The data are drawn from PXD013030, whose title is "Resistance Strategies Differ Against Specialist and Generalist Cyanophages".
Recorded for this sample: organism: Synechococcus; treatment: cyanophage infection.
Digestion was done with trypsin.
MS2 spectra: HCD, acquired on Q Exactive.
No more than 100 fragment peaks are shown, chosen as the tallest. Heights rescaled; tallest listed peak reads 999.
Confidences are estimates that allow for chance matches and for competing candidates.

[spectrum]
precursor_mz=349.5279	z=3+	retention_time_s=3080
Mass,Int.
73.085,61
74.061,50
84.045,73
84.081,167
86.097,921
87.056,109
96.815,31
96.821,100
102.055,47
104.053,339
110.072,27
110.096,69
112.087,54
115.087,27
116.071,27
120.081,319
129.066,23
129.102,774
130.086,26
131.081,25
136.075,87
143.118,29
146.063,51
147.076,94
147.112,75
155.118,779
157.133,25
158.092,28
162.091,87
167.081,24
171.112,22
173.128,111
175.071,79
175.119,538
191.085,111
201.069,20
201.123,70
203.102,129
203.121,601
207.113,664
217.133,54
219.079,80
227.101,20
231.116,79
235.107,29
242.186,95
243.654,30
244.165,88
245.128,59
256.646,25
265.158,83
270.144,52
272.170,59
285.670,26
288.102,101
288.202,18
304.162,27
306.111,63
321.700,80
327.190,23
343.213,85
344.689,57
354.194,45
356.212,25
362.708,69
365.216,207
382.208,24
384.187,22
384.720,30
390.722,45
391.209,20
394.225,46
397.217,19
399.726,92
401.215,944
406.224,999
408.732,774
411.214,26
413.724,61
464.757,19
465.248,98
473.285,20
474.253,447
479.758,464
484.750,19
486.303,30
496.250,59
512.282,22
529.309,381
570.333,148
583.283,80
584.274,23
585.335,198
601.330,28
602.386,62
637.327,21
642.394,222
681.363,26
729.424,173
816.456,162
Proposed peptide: VMSSLKPER
Confidence: confident, 99%
Mods: none; Elemental formula: C44H79N13O14S; Calculated monoisotopic mass: 1045.5590 Da; Bond coverage: 8 of 8
Peak identities: {"immonium E-H2O": 84.045, "immonium K-NH3": 84.081, "immonium L/I": 86.097, "immonium E": 102.055, "immonium M": 104.053, "immonium R-NH3": 112.087, "internal SS-CO": 147.076, "y1-NH3": 158.092, "internal SL-CO": 173.128, "internal SS": 175.071, "y1": 175.119, "internal MS-CO": 191.085, "internal MS-H2O": 201.069, "internal SL": 201.123, "a2": 203.121, "internal MS": 219.079, "internal PE": 227.101, "b2": 231.116, "internal LK": 242.186, "y4-NH3++": 256.646, "y4++": 265.158, "internal MSS-H2O": 288.102, "y2": 304.162, "internal MSS": 306.111, "y5++": 321.700, "y6-H2O++": 356.212, "y6++": 365.216, "y3-NH3": 384.187, "y7-H2O++": 399.726, "y3": 401.215, "y7++": 408.732, "y8-H2O++": 465.248, "y8++": 474.253, "y4-NH3": 512.282, "y4": 529.309, "y5": 642.394, "y6": 729.424, "y7": 816.456}